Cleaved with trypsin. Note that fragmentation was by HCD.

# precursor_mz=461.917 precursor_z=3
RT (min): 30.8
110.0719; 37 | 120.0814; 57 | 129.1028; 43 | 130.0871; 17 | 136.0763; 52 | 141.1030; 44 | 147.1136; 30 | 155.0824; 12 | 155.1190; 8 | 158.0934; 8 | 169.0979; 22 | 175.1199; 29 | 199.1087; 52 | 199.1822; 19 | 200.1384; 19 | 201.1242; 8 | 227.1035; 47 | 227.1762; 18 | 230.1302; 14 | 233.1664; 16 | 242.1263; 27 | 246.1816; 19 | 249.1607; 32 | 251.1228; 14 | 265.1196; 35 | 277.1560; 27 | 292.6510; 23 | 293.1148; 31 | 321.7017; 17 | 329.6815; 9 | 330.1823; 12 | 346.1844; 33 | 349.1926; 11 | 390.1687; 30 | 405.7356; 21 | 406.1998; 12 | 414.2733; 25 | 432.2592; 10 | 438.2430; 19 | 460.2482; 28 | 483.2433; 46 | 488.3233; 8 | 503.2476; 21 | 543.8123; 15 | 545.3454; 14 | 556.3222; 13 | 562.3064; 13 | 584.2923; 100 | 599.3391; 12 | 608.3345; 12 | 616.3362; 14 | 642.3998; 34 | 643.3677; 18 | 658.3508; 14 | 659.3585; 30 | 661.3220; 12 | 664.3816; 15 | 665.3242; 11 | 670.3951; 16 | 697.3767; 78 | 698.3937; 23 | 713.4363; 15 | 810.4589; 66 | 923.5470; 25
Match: APEYLLLTHNGR, confident
Molecular formula: C62H98N18O18
Share of listed intensity explained: 61%
Bond coverage: 10 of 11
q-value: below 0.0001
Precursor neutral mass: 1382.729 Da
Identified fragments:
y1	175.1199
y3	346.1844
y4	483.2433
y4^2	242.1263
y5	584.2923
y5^2	292.6510
y6	697.3767
y6^2	349.1926
y7	810.4589
y7^2	405.7356
y8	923.5470
y9^2	543.8123
y10^2	608.3345
y11^3	438.2430
b2	169.0979
y1-NH3	158.0934
a2	141.1030
internal PE-CO	199.1087
internal LL-CO	199.1822
internal PE	227.1035
internal LL	227.1762
internal YL-CO	249.1607
internal EY-CO	265.1196
internal YL	277.1560
internal EY	293.1148
internal PEY	390.1687
internal EYL	406.1998
internal PEYLL	616.3362
imm(H)	110.0719
imm(Y)	136.0763